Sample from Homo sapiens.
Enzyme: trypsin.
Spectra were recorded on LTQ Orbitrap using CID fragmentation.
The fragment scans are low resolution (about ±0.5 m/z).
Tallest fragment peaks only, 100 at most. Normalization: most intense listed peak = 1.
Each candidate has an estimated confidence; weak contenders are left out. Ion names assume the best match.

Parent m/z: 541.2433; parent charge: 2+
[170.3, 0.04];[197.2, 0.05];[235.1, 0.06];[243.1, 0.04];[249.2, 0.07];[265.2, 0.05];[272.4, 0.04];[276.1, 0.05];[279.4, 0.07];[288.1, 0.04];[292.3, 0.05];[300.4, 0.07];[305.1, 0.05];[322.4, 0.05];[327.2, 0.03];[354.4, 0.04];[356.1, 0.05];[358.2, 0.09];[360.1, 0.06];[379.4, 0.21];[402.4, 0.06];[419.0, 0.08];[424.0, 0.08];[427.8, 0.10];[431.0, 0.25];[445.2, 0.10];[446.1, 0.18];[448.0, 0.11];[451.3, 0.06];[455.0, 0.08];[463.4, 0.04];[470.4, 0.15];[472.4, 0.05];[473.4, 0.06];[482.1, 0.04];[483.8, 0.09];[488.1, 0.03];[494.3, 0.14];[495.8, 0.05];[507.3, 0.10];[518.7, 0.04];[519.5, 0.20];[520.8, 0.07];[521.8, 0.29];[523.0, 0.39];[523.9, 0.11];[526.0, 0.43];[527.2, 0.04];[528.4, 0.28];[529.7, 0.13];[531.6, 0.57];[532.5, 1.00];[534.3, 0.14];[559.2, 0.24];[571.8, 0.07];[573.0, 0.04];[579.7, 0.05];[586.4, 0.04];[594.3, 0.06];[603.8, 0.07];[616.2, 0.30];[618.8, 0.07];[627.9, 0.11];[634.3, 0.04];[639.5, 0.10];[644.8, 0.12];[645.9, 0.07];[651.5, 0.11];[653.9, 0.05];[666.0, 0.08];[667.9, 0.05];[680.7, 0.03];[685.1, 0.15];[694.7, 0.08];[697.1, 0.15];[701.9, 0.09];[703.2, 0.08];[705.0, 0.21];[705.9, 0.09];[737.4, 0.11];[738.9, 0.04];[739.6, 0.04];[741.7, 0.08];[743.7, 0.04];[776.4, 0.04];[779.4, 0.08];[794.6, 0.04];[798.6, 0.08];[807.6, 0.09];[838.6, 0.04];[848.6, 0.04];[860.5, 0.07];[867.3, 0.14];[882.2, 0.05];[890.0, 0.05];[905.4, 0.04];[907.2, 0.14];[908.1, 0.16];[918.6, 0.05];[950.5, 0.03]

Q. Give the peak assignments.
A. 305.1 -> y2-NH3, 360.1 -> b3, 431.0 -> b4, 448.0 -> y4-H2O, 488.1 -> b5, 523.0 -> y5, 523.9 -> y5 isotope, 532.5 -> precursor-H2O(2+), 559.2 -> b6, 594.3 -> y6, 616.2 -> b7, 685.1 -> b8-H2O, 703.2 -> b8, 779.4 -> y9, 907.2 -> b10, 908.1 -> y10

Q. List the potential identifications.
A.
1. [+42.0106]-MEGAGAGSGFR, probability 99%

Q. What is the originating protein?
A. Centromere protein X (CENPX, A8MT69), residues 1 to 11.

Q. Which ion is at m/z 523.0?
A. The peak at m/z 523.0 is y5: the last 5 residues (GSGFR), charge 1+.